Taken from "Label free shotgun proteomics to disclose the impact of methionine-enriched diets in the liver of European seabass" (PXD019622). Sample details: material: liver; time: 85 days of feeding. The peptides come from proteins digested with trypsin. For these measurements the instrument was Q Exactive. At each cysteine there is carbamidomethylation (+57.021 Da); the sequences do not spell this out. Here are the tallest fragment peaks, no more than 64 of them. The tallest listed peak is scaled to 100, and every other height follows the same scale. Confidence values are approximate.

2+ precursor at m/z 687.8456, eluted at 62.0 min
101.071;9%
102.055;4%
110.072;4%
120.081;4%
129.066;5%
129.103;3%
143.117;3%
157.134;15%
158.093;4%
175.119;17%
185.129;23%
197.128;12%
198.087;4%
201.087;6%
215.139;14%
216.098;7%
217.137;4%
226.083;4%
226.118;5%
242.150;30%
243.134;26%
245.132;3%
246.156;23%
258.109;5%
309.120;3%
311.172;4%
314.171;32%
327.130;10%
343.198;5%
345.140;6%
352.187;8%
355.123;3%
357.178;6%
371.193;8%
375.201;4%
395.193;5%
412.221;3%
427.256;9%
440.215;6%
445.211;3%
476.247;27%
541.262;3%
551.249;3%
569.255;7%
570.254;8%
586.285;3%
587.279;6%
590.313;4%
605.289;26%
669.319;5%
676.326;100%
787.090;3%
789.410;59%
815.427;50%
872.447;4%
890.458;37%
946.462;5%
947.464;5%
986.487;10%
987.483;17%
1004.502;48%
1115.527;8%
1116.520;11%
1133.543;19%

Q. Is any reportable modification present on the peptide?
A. No, none to report.

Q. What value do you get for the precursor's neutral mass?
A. 1373.677 Da. Working: subtract the proton mass 1.00728 from the m/z, then multiply by 2.

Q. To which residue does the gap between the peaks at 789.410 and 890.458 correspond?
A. The gap equals 101.048 and corresponds to threonine (T), which has a residue mass of 101.048.

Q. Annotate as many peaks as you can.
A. 175.119 (y1); 246.156 (y2); 375.201 (y3); 476.247 (y4); 605.289 (y5); 676.326 (y6); 789.410 (y7); 890.458 (y8); 1004.502 (y9); 1133.543 (y10); 129.066 (b2); 242.150 (b3); 371.193 (b4); 586.285 (b6); 158.093 (y1-17); 587.279 (y5-18); 872.447 (y8-18); 986.487 (y9-18); 987.483 (y9-17); 1115.527 (y10-18); 1116.520 (y10-17); 569.255 (b6-17); 101.071 (a2); 343.198 (a4); 157.134 (internal-AL-28); 185.129 (internal-AL); 197.128 (internal-TL-18); 198.087 (internal-NT-18); 201.087 (internal-AE); 215.139 (internal-TL); 216.098 (internal-NT); 243.134 (internal-LE); 314.171 (internal-ALE); 327.130 (internal-ENT-18); 345.140 (internal-ENT); 357.178 (internal-LEN); 102.055 (E immonium)

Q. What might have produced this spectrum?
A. GALENTLAETEAR (0.99)

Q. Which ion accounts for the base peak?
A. m/z 676.326 is labelled y6, which refers to the last 6 residues (AETEAR), charge 1+.

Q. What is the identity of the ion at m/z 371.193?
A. The identity of the m/z 371.193 peak is b4: the first 4 residues (GALE), charge 1+.